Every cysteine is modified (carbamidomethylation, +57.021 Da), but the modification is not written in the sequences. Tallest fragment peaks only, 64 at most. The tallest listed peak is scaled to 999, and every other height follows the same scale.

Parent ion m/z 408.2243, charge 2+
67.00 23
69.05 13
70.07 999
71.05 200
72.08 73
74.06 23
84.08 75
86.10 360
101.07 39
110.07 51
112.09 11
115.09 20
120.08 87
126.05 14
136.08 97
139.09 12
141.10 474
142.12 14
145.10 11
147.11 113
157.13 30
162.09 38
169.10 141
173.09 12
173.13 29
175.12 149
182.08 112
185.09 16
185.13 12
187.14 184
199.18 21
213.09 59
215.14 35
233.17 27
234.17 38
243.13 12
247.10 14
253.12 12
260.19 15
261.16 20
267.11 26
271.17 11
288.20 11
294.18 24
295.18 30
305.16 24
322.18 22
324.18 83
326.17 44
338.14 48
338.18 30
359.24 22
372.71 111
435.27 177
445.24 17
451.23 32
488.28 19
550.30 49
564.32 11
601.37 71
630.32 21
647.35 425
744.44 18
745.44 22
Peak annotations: y1 = 175.12 | y2 = 322.18 | y3 = 435.27 | y4 = 550.30 | y5 = 647.35 | y5++ = 324.18 | y6++ = 372.71 | b2 = 169.10 | y2-NH3 = 305.16 | a2 = 141.10 | int PD-CO = 185.09 | int PD = 213.09 | int PDL = 326.17 | immonium P = 70.07 | immonium L/I = 86.10 | immonium R-NH3 = 112.09 | immonium F = 120.08
Peptide candidates:
1. APPDLFR, probability 0.99
Modified residues: none
Theoretical neutral mass: 814.4337 Da
Error: +0.4 ppm
Cleavages seen: 6 of 6
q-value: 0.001
Source protein: Calpain-2 catalytic subunit (CAPN2, A0A8C0SUD0)
Location: 220-226
Protein's organism: Canis lupus

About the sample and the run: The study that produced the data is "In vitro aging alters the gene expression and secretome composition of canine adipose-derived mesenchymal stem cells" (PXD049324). Origin (species): Canis lupus familiaris. The study asks how in vitro aging (serial passaging) of canine adipose-derived mesenchymal stem cells changes their gene expression and secretome. Conditioned serum-free medium was collected from cells of six donors at passages 3 and 6 and analysed by LC-MS/MS proteomics. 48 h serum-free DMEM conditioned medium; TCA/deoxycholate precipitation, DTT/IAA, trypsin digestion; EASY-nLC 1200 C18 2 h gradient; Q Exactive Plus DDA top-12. Experimental condition: strain: adipose-derived mesenchymal stem cells; material: secretome (conditioned culture medium); health: healthy donor; medium: serum-free DMEM low glucose, 48 h; extract: TCA/deoxycholate protein precipitation, trypsin digest. The digesting enzyme was trypsin. Instrument: Q Exactive Plus.